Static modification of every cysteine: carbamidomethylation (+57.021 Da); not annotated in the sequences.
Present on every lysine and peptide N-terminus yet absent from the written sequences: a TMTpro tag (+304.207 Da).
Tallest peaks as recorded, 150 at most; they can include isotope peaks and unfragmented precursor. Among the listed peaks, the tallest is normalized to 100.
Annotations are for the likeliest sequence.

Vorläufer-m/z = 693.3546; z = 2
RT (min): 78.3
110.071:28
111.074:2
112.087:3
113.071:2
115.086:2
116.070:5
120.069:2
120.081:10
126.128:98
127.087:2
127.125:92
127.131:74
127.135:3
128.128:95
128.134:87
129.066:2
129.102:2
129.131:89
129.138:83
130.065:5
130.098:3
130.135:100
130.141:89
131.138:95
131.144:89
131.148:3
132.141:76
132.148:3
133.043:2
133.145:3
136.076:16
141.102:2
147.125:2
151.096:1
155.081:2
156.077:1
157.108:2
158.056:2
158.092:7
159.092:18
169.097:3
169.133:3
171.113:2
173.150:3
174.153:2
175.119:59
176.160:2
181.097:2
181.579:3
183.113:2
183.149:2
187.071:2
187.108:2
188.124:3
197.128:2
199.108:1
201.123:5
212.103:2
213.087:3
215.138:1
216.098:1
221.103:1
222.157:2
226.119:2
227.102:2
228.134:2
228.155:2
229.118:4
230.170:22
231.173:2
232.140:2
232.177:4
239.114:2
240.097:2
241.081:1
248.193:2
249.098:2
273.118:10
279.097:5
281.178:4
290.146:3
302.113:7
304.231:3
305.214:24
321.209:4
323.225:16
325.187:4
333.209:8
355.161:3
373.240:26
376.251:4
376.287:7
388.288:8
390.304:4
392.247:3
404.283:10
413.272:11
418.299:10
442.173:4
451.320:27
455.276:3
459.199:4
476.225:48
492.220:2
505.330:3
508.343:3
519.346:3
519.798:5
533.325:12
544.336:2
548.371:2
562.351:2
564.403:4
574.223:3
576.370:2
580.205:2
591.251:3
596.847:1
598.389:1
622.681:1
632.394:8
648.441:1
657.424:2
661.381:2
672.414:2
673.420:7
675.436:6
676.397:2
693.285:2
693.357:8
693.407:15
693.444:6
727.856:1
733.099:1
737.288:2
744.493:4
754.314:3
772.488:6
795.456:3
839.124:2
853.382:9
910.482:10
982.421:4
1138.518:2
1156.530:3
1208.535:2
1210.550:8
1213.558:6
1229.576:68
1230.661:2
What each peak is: 175.119 (y1 +R), 290.146 (y2 +D), 476.225 (y3 +W), 591.251 (y4 +D), 754.314 (y5 +Y), 853.382 (y6 +V), 982.421 (y7 +E), 404.283 (b1 +V), 533.325 (b2 +E), 632.394 (b3 +V), 795.456 (b4 +Y), 910.482 (b5 +D), 157.108 (y1-H2O), 158.092 (y1-NH3), 273.118 (y2-NH3), 459.199 (y3-NH3), 574.223 (y4-NH3), 737.288 (y5-NH3), 376.287 (a1), 505.330 (a2), 693.357 (precursor^2+), 580.205 (internal-YDWD), 112.087 (immonium R-NH3), 136.076 (immonium Y), 159.092 (immonium W), 305.214 (cleaved tag), 126.128 (reporter), 127.125 (reporter), 127.131 (reporter), 127.135 (reporter), 128.128 (reporter), 128.134 (reporter), 129.131 (reporter), 129.138 (reporter), 130.135 (reporter), 130.141 (reporter), 131.138 (reporter), 131.144 (reporter), 131.148 (reporter), 132.141 (reporter), 132.148 (reporter), 133.145 (reporter)
Interpretation: VEVYDWDR
P(correct): 0.99
Lower-ranked matches: nothing close
Modified residues: only the fixed ones | Molecular formula: C57[13C]7H93N13[15N]2O19 | Theoretical neutral mass: 1384.6948 Da | Explained intensity: 73% | Bonds covered: 7 of 7 | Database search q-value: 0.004 | Neutral mass: 1384.695 Da | Order taken from the database: none

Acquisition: Taxonomy: Mus musculus. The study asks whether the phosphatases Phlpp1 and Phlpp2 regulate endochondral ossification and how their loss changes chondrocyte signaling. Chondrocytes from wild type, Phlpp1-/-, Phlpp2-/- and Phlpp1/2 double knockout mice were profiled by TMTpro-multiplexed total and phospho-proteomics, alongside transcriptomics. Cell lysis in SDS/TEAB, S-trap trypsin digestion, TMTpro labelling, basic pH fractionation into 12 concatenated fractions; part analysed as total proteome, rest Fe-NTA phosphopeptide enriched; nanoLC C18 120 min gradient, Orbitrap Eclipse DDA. Recorded for this sample: material: chondrocytes; extract: total protein (unenriched); fraction: 07. Peptides were produced with trypsin as the protease.